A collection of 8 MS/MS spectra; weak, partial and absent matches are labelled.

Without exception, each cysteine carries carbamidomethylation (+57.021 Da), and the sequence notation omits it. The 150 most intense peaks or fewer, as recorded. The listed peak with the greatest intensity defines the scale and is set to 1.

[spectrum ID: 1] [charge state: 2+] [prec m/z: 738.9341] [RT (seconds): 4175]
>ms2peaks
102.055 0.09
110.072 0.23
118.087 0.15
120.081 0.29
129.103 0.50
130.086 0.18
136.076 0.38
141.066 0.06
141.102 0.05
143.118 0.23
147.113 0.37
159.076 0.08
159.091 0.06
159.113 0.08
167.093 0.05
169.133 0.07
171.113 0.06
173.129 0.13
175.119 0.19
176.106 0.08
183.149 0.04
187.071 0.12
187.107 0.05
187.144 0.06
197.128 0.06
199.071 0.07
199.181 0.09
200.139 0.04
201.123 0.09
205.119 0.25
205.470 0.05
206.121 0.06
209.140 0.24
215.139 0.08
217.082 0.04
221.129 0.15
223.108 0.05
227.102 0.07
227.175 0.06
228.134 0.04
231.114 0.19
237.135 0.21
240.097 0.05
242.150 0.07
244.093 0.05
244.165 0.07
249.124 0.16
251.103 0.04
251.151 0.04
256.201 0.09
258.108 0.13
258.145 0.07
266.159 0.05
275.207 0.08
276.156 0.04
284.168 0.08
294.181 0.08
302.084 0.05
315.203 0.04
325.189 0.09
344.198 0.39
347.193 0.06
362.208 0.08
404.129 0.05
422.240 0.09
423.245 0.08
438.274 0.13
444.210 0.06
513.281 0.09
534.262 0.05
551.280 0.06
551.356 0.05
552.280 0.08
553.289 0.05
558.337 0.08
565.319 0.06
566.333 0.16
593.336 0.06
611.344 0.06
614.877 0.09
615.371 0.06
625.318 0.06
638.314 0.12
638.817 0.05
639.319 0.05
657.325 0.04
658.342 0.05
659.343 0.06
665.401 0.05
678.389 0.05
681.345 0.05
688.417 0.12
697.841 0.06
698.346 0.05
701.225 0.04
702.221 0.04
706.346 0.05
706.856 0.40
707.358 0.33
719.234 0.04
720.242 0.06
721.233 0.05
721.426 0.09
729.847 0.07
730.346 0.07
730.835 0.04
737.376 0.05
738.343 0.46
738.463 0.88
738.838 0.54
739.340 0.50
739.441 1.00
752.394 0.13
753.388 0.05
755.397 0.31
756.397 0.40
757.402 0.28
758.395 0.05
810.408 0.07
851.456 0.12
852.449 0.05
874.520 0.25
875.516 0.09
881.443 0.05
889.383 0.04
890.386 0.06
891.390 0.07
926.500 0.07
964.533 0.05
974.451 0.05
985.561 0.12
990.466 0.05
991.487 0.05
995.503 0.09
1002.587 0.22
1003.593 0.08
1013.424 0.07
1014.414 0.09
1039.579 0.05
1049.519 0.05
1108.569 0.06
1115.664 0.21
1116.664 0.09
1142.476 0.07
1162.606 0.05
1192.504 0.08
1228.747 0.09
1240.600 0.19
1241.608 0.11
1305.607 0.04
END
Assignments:
- 147.113: y1 +K
- 275.207: y2 +K
- 438.274: y3 +Y
- 551.356: y4 +I
- 688.417: y5 +H
- 874.520: y7 +SV
- 1002.587: y8 +Q
- 1115.664: y9 +L
- 558.337: y9^2
- 1228.747: y10 +L
- 614.877: y10^2
- 665.401: y11^2 +T
- 249.124: b2 +FT
- 362.208: b3 +L
- 129.103: y1-H2O
- 130.086: y1-NH3
- 985.561: y8-NH3
- 231.114: b2-H2O
- 344.198: b3-H2O
- 221.129: a2
- 513.281: internal-VHIY
- 110.072: imm(H)
- 120.081: imm(F)
- 136.076: imm(Y)
- 875.516: y7 iso1
- 1003.593: y8 iso1
- 1116.664: y9 iso1
Assignment: FTLLQSVHIYKK (prob. 99%)

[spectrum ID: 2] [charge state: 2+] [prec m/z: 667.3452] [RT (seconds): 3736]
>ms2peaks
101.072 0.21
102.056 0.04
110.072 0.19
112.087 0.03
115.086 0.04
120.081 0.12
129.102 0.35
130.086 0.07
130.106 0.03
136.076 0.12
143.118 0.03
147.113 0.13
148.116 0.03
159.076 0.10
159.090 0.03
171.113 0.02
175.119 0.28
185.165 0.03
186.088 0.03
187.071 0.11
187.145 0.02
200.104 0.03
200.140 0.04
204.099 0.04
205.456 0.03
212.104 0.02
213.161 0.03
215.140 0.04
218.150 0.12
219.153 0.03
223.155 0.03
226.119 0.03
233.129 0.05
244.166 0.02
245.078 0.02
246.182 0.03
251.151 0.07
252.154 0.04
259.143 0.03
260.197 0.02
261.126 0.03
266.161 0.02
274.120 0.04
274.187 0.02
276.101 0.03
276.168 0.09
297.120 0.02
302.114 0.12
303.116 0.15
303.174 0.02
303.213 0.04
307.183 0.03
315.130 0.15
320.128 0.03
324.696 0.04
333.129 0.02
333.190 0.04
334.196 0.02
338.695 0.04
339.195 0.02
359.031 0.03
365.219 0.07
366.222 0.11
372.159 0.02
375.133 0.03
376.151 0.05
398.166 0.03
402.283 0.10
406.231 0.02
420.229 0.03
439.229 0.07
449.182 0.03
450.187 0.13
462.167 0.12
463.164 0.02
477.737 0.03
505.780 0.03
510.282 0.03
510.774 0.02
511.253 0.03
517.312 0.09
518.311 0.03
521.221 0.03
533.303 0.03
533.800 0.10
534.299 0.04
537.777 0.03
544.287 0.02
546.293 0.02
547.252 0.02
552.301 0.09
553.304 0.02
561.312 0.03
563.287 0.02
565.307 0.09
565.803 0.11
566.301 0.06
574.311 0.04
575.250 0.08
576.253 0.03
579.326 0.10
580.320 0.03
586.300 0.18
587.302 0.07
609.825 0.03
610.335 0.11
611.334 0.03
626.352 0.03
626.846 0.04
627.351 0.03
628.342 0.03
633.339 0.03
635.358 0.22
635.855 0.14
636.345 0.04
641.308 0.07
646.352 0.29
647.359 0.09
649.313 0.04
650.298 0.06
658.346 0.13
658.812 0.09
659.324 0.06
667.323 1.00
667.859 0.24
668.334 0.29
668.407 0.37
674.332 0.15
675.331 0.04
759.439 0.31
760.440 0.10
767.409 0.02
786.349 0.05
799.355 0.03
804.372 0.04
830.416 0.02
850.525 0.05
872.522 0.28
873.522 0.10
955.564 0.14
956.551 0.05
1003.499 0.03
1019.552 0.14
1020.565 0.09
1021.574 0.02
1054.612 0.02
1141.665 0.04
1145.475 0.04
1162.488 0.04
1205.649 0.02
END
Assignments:
- 175.119: y1 +R
- 303.213: y2 +K
- 402.283: y3 +V
- 517.312: y4 +D
- 646.352: y5 +E
- 759.439: y6 +I
- 872.522: y7 +L
- 1019.552: y8 +M(ox)
- 510.282: y8^2
- 574.311: y9^2 +Q
- 609.825: y10^2 +A
- 187.071: b2 +DA
- 315.130: b3 +Q
- 462.167: b4 +M(ox)
- 575.250: b5 +L
- 628.342: y5-H2O
- 955.564: y8-CH4SO
- 565.307: y9-H2O^2
- 565.803: y9-NH3^2
- 297.120: b3-H2O
- 398.166: b4-CH4SO
- 511.253: b5-CH4SO
- 159.076: a2
- 547.252: a5
- 101.072: imm(Q)
- 102.056: imm(E)
- 112.087: imm(R-NH3)
- 518.311: y4 iso1
- 566.301: y9-NH3^2 iso1
- 576.253: b5 iso1
- 647.359: y5 iso1
- 760.440: y6 iso1
- 873.522: y7 iso1
- 1020.565: y8 iso1
- 1021.574: y8 iso2
Assignment: DAQM(ox)LIEDVKR (prob. 99%)

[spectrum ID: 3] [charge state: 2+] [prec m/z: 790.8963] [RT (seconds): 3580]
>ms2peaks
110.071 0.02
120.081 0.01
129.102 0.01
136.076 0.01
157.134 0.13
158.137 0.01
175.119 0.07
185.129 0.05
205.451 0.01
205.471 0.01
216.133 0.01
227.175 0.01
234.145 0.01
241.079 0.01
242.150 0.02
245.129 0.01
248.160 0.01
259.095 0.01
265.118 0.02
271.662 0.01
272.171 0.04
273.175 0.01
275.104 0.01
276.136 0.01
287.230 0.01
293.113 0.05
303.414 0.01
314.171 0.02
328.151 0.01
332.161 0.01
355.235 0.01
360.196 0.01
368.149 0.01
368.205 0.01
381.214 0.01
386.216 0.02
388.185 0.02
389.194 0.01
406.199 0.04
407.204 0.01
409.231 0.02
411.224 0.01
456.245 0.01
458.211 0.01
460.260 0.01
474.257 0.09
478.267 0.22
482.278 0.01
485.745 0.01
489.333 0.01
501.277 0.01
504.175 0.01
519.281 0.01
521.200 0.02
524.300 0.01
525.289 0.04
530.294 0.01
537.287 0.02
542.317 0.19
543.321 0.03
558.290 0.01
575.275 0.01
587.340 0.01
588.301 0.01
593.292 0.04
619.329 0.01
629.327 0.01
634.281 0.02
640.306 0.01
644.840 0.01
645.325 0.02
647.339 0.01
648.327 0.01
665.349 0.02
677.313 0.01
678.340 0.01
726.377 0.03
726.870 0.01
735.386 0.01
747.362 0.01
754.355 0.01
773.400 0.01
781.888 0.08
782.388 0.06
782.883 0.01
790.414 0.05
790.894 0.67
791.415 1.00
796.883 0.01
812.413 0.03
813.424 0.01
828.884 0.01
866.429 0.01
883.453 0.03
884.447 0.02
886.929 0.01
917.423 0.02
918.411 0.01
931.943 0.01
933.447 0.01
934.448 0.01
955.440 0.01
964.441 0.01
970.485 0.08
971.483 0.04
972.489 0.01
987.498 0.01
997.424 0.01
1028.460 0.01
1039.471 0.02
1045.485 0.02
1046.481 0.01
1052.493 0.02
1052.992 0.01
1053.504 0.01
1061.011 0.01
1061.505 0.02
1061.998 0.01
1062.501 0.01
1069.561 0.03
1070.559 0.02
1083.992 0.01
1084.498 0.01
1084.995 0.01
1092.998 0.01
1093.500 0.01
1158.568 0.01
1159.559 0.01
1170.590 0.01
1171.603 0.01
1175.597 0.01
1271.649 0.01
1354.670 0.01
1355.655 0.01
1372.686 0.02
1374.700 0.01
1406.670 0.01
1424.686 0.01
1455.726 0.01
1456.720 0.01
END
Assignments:
- 175.119: y1 +R
- 542.317: y4 +PNR
- 934.448: y7 +YND
- 1175.597: y9 +LQ
- 588.301: y9^2
- 644.840: y10^2 +L
- 726.377: y11^2 +Y
- 293.113: b2 +EY
- 406.199: b3 +L
- 519.281: b4 +L
- 647.339: b5 +Q
- 1039.471: b8 +YND
- 1406.670: b11 +PNR
- 525.289: y4-NH3
- 754.355: y6-NH3
- 917.423: y7-NH3
- 1045.485: y8-NH3
- 1158.568: y9-NH3
- 1271.649: y10-NH3
- 275.104: b2-H2O
- 388.185: b3-H2O
- 501.277: b4-H2O
- 629.327: b5-H2O
- 265.118: a2
- 781.888: precursor-H2O^2
- 790.894: precursor^2
- 355.235: internal-LLQ
- 368.205: internal-PNR
- 521.200: internal-QYND
- 136.076: imm(Y)
- 407.204: b3 iso1
- 543.321: y4 iso1
- 782.388: precursor-H2O^2 iso1
- 782.883: precursor-H2O^2 iso2
- 1046.481: y8-NH3 iso1
Assignment: EYLLQYNDPNRR (prob. 99%)

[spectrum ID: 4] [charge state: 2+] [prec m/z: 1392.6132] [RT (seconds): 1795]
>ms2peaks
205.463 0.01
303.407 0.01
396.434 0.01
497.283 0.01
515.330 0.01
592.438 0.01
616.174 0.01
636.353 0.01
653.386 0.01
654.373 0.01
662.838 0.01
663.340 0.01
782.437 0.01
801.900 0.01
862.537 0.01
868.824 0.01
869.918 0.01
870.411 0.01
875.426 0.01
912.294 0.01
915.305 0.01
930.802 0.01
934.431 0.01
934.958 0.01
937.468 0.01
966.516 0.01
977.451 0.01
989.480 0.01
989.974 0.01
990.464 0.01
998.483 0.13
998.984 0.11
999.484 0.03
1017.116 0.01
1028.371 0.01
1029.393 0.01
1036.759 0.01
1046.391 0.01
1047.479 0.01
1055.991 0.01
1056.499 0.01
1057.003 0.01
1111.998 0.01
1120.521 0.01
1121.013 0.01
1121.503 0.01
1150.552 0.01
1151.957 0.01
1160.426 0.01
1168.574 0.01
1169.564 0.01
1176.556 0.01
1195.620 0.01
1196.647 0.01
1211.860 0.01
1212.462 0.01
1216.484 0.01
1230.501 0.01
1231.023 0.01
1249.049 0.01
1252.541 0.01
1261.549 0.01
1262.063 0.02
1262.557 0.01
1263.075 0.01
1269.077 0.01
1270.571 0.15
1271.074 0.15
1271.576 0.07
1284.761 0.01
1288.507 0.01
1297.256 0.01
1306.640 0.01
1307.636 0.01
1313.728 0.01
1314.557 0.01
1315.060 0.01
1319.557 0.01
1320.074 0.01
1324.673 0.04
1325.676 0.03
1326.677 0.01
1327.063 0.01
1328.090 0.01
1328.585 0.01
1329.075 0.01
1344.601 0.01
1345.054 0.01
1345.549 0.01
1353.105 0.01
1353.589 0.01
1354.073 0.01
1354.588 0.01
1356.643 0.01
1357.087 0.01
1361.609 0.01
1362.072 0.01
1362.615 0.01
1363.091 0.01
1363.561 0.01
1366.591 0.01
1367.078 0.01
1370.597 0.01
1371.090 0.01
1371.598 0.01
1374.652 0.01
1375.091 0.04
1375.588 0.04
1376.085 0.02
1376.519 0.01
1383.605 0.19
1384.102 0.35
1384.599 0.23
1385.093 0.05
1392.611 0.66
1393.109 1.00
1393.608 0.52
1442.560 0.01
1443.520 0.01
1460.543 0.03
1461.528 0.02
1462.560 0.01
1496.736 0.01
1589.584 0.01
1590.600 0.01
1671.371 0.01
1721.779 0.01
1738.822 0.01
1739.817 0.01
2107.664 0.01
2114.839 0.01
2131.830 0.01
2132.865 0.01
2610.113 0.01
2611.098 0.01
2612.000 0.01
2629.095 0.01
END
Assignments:
- 653.386: y5
- 966.516: y8 +GQQ
- 1195.620: y10 +TQ
- 1324.673: y11 +E
- 1496.736: y13 +GD
- 1738.822: y15 +NQ
- 869.918: y15^2
- 934.431: y16^2 +E
- 998.483: y17^2 +K
- 1055.991: y18^2 +D
- 1120.521: y19^2 +E
- 1270.571: y22^2 +GNE
- 1328.090: y23^2 +D
- 1046.391: b9
- 1160.426: b10 +N
- 1288.507: b11 +Q
- 1460.543: b13 +GD
- 1589.584: b14 +E
- 2131.830: b19
- 2610.113: b23
- 636.353: y5-NH3
- 1306.640: y11-H2O
- 1307.636: y11-NH3
- 1721.779: y15-NH3
- 989.480: y17-H2O^2
- 989.974: y17-NH3^2
- 1047.479: y18-NH3^2
- 1111.998: y19-NH3^2
- 1261.549: y22-H2O^2
- 1262.063: y22-NH3^2
- 1319.557: y23-NH3^2
- 1028.371: b9-H2O
- 1443.520: b13-NH3
- 2114.839: b19-NH3
- 1383.605: precursor-H2O^2
- 1392.611: precursor^2
- 998.984: y17^2 iso1
- 999.484: y17^2 iso2
- 1056.499: y18^2 iso1
- 1057.003: y18^2 iso2
- 1262.557: y22-NH3^2 iso1
- 1271.074: y22^2 iso1
- 1271.576: y22^2 iso2
- 1325.676: y11 iso1
- 1326.677: y11 iso2
- 1328.585: y23^2 iso1
- 1384.102: precursor-H2O^2 iso1
- 1384.599: precursor-H2O^2 iso2
- 1385.093: precursor-H2O^2 iso3
- 1393.109: precursor^2 iso1
- 1393.608: precursor^2 iso2
- 1590.600: b14 iso1
- 1739.817: y15 iso1
- 2611.098: b23 iso1
Assignment: EDGNEEDKENQGDETQGQQPPQRR (prob. 99%)

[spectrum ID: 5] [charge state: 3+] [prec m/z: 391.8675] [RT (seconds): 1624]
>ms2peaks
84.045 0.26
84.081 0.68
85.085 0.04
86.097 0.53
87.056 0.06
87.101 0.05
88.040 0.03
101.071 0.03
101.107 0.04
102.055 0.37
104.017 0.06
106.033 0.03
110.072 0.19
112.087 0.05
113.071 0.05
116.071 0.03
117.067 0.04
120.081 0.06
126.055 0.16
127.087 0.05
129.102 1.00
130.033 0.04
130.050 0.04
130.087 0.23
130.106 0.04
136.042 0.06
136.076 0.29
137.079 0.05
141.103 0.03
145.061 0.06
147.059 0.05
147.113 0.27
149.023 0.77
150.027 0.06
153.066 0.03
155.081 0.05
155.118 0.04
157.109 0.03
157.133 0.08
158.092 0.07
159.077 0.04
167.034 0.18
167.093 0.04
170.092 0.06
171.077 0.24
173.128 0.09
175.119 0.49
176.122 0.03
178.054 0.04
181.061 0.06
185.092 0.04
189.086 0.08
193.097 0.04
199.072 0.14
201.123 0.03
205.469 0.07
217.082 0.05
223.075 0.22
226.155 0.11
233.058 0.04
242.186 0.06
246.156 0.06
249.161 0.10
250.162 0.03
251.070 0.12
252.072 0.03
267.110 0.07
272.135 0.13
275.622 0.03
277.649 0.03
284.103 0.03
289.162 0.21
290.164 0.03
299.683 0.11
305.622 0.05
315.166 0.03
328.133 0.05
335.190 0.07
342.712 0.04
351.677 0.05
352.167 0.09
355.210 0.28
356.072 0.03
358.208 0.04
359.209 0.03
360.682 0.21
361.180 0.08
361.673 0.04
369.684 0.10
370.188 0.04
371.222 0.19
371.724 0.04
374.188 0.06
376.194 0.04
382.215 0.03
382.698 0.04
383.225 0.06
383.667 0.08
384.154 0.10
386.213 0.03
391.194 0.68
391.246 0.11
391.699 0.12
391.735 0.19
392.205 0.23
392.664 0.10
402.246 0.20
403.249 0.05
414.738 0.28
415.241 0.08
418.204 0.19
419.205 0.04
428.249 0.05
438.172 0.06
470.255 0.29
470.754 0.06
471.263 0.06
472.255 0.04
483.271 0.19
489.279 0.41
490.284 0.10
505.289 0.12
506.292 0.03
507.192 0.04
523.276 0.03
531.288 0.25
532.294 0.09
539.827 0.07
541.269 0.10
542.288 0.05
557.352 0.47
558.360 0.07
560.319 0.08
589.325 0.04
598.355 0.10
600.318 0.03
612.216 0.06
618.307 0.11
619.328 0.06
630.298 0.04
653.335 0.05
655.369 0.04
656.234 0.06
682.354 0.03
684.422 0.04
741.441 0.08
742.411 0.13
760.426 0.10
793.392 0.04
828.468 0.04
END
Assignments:
- 147.113: y1 +K
- 358.208: y3 +PN
- 684.422: y6 +GLR
- 342.712: y6^2
- 741.441: y7 +G
- 371.222: y7^2
- 828.468: y8 +S
- 414.738: y8^2
- 217.082: b2 +ES
- 129.102: y1-H2O
- 130.087: y1-NH3
- 470.255: y9-H2O^2
- 199.072: b2-H2O
- 102.055: a1
- 189.086: a2
- 84.045: imm(E-H2O)
- 84.081: imm(K-NH3)
- 86.097: imm(L/I)
- 87.056: imm(N)
- 101.107: imm(K)
- 112.087: imm(R-NH3)
- 85.085: imm(K-NH3) iso1
- 87.101: imm(L/I) iso1
- 371.724: y7^2 iso1
- 415.241: y8^2 iso1
- 470.754: y9-H2O^2 iso1
Assignment: ESESGGLRPNK (prob. 99%)

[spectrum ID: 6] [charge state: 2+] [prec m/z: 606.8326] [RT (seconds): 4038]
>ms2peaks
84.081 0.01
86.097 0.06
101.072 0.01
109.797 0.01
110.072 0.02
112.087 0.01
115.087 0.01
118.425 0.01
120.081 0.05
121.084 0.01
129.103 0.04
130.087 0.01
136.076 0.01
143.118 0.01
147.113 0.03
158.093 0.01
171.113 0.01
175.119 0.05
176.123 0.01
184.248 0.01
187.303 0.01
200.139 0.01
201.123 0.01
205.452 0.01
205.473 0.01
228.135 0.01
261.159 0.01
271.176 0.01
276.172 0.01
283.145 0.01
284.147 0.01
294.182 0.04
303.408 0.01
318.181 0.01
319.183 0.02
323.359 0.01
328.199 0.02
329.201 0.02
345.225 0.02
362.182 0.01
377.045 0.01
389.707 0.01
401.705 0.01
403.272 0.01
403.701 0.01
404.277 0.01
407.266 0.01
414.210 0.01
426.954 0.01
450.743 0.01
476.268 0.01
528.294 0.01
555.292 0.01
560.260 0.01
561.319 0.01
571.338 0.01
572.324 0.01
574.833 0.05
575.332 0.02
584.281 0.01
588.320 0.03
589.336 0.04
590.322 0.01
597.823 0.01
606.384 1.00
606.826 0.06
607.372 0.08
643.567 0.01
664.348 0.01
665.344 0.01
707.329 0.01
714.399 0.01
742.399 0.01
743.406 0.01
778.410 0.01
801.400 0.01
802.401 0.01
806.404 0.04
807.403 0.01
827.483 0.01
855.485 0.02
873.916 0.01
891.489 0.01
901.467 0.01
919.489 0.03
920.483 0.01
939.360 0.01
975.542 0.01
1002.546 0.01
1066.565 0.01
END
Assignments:
- 147.113: y1 +K
- 294.182: y2 +F
- 407.266: y3 +I
- 560.260: b5
- 707.329: b6 +F
- 806.404: b7 +V
- 403.701: b7^2
- 919.489: b8 +I
- 1066.565: b9 +F
- 129.103: y1-H2O
- 130.087: y1-NH3
- 276.172: y2-H2O
- 742.399: b7-CH4SO
- 855.485: b8-CH4SO
- 901.467: b8-H2O
- 891.489: a8
- 574.833: precursor-CH4SO^2
- 597.823: precursor-H2O^2
- 318.181: internal-AFV
- 84.081: imm(K-NH3)
- 86.097: imm(L/I)
- 101.072: imm(Q)
- 112.087: imm(R-NH3)
- 120.081: imm(F)
- 121.084: imm(F) iso1
- 575.332: precursor-CH4SO^2 iso1
- 743.406: b7-CH4SO iso1
- 807.403: b7 iso1
Assignment: M(ox)RGQAFVIFK (prob. 99%)

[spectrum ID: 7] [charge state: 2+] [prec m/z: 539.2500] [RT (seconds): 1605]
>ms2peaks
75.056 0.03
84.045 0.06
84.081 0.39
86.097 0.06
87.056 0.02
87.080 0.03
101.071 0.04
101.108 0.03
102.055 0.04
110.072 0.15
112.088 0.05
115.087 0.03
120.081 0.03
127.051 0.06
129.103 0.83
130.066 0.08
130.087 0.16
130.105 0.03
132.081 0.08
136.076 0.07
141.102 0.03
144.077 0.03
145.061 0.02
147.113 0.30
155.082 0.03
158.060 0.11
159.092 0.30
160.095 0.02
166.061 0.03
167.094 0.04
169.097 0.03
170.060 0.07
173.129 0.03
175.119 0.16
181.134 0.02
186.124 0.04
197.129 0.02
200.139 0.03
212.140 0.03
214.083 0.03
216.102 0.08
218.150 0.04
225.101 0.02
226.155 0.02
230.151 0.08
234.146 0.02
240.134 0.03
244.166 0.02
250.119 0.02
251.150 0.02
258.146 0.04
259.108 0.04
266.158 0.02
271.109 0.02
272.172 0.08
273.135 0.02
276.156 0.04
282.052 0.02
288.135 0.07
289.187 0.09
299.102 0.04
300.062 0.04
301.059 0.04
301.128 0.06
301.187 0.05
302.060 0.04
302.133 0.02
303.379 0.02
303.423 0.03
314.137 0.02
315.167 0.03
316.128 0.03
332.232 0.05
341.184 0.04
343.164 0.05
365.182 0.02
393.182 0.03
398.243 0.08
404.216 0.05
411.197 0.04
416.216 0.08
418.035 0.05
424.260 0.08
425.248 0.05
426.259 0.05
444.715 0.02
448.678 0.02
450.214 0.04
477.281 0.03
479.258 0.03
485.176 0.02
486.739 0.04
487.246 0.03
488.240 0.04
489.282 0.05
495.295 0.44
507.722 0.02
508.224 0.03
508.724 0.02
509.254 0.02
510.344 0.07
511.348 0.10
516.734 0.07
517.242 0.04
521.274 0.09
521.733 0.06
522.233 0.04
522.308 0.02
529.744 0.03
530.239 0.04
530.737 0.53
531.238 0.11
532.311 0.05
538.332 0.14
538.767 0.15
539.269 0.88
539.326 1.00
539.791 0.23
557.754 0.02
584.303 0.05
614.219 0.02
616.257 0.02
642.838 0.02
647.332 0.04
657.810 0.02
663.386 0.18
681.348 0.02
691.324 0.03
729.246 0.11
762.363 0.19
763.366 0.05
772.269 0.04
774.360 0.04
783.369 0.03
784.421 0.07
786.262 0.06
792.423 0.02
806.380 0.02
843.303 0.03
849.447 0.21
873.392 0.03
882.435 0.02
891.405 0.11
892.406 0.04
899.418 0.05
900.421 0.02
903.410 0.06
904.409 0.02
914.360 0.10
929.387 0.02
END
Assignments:
- 147.113: y1 +K
- 218.150: y2 +A
- 289.187: y3 +A
- 404.216: y4 +D
- 532.311: y5 +K
- 647.332: y6 +D
- 762.363: y7 +D
- 891.405: y8 +E
- 316.128: b2 +WE
- 129.103: y1-H2O
- 130.087: y1-NH3
- 200.139: y2-H2O
- 258.146: y5-NH3^2
- 315.167: y6-H2O^2
- 873.392: y8-H2O
- 914.360: b8-NH3
- 288.135: a2
- 530.239: precursor-H2O^2
- 530.737: precursor-NH3^2
- 84.045: imm(E-H2O)
- 84.081: imm(K-NH3)
- 101.108: imm(K)
- 102.055: imm(E)
- 159.092: imm(W)
- 130.105: y1-H2O iso1
- 160.095: imm(W) iso1
- 531.238: precursor-NH3^2 iso1
- 763.366: y7 iso1
- 892.406: y8 iso1
Assignment: WEDDKDAAK (prob. 99%)

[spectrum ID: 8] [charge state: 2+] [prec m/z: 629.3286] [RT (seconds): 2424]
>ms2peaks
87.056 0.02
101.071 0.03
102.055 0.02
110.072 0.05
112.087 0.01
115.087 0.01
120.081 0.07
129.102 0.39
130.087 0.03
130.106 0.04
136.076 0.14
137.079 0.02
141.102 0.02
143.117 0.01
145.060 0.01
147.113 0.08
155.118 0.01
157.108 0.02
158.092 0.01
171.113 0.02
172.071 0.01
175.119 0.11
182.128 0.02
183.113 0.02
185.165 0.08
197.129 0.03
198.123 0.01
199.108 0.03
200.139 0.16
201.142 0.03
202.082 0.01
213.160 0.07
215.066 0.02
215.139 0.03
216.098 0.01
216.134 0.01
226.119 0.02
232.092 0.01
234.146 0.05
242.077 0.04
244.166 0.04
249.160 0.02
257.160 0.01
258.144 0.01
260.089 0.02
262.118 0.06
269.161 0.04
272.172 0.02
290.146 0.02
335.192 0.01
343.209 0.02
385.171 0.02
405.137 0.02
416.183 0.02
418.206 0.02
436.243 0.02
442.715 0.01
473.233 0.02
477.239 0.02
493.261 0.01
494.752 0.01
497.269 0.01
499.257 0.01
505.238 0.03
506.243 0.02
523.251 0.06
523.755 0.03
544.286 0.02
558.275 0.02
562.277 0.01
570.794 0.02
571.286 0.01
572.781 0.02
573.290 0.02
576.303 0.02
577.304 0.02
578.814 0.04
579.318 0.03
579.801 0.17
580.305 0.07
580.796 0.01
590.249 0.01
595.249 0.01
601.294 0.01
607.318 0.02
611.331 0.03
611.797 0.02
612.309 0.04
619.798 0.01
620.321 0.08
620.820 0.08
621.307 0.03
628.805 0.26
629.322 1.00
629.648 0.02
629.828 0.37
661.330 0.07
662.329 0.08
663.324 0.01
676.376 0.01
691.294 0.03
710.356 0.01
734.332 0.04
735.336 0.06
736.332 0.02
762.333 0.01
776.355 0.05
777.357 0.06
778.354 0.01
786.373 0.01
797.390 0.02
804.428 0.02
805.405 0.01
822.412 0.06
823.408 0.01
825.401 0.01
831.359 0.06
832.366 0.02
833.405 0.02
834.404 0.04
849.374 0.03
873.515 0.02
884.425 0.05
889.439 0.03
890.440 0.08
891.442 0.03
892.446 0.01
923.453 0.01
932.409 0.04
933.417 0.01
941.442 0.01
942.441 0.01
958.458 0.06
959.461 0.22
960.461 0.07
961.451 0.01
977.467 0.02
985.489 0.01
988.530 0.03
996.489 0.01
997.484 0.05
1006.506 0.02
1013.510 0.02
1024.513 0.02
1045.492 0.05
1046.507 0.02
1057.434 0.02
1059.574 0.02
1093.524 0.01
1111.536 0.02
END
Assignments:
- 147.113: y1 +K
- 234.146: y2 +S
- 335.192: y3 +T
- 436.243: y4 +T
- 822.412: b8
- 923.453: b9 +T
- 1024.513: b10 +T
- 1111.536: b11 +S
- 129.102: y1-H2O
- 130.087: y1-NH3
- 216.134: y2-H2O
- 1006.506: b10-H2O
- 1093.524: b11-H2O
- 620.321: precursor-H2O^2
- 620.820: precursor-NH3^2
- 102.055: imm(E)
- 112.087: imm(R-NH3)
- 130.106: y1-H2O iso1
- 823.408: b8 iso1
Assignment: RGPPGLEDTTSK (prob. 40%)

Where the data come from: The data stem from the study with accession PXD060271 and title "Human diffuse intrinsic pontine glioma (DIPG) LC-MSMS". The sample material stems from Homo sapiens. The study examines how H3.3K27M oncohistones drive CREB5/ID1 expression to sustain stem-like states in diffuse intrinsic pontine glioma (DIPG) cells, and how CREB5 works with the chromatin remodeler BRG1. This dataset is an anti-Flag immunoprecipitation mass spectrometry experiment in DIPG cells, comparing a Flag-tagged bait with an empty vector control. Proteins were digested with trypsin. Spectra were recorded on Q Exactive HF using HCD fragmentation.